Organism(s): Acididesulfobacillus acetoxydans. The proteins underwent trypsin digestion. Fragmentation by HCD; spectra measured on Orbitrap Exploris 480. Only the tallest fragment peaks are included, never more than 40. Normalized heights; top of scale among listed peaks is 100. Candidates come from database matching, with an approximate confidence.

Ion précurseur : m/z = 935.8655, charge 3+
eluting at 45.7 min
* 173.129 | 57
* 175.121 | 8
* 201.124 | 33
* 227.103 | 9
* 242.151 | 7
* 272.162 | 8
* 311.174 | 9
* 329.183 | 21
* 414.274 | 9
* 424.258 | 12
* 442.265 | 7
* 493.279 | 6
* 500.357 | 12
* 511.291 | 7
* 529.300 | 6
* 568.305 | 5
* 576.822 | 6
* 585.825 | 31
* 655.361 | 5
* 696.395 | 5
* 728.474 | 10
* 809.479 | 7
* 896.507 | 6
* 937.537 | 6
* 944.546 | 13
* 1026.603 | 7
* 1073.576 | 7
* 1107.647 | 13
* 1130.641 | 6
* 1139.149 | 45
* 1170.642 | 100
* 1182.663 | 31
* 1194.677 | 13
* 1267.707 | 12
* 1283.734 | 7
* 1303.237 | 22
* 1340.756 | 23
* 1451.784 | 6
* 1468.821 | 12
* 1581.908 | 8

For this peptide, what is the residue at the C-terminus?
R (arginine).

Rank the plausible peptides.
TVAGLSPELLDKLQGLPETDLDLIVR
Estimated confidence: confident, 99%

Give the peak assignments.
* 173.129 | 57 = a2
* 175.121 | 8 = y1
* 201.124 | 33 = b2
* 227.103 | 9 = internal-PE
* 242.151 | 7 = internal-LQ
* 272.162 | 8 = b3
* 311.174 | 9 = b4-18
* 329.183 | 21 = b4
* 414.274 | 9 = a5
* 424.258 | 12 = b5-18
* 442.265 | 7 = b5
* 493.279 | 6 = unknown
* 500.357 | 12 = y4
* 511.291 | 7 = b6-18
* 529.300 | 6 = b6
* 568.305 | 5 = internal-PELLD
* 576.822 | 6 = y10-18^2+
* 585.825 | 31 = y10^2+
* 655.361 | 5 = unknown
* 696.395 | 5 = internal-PELLDK
* 728.474 | 10 = y6
* 809.479 | 7 = b16-18^2+
* 896.507 | 6 = unknown
* 937.537 | 6 = unknown
* 944.546 | 13 = y8
* 1026.603 | 7 = unknown
* 1073.576 | 7 = y9
* 1107.647 | 13 = unknown
* 1130.641 | 6 = y20-17^2+
* 1139.149 | 45 = y20^2+
* 1170.642 | 100 = y10
* 1182.663 | 31 = y21^2+
* 1194.677 | 13 = unknown
* 1267.707 | 12 = y23^2+
* 1283.734 | 7 = y11
* 1303.237 | 22 = y24^2+
* 1340.756 | 23 = y12
* 1451.784 | 6 = y13-17
* 1468.821 | 12 = y13
* 1581.908 | 8 = y14